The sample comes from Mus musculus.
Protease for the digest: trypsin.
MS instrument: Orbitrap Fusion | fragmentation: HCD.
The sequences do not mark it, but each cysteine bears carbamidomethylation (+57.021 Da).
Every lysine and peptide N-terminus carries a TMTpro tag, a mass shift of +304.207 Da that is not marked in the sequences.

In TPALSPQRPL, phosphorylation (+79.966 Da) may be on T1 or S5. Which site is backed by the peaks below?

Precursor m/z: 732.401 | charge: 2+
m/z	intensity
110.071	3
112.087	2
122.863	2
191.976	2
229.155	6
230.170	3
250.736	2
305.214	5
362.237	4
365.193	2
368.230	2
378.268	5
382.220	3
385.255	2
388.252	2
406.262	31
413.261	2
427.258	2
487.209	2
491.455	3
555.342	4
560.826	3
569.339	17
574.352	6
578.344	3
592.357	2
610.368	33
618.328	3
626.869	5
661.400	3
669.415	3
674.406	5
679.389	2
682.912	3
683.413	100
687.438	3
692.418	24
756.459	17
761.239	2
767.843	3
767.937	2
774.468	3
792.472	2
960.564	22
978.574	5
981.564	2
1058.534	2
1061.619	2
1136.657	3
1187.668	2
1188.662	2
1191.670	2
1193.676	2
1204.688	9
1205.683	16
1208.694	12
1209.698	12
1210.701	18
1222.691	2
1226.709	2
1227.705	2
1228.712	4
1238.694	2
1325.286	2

Looking at b1 at 406.262, b3 at 574.352 and b4 at 687.438, the match is with S5, not with T1. It sits on S5: TPALS[Phospho]PQRPL.

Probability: 99%
Fragment assignments:
112.087  immonium R-NH3
229.155  y2
305.214  intact tag
368.230  y3-NH3
378.268  a1
382.220  int PQR
385.255  y3
406.262  b1
569.339  b8-H3PO4++
574.352  b3
610.368  y5
618.328  b8++
679.389  y6-H3PO4
683.413  parent-H3PO4++
687.438  b4
756.459  b5-H3PO4
792.472  y7-H3PO4
960.564  y9-H3PO4
981.564  b7-H3PO4
1058.534  y9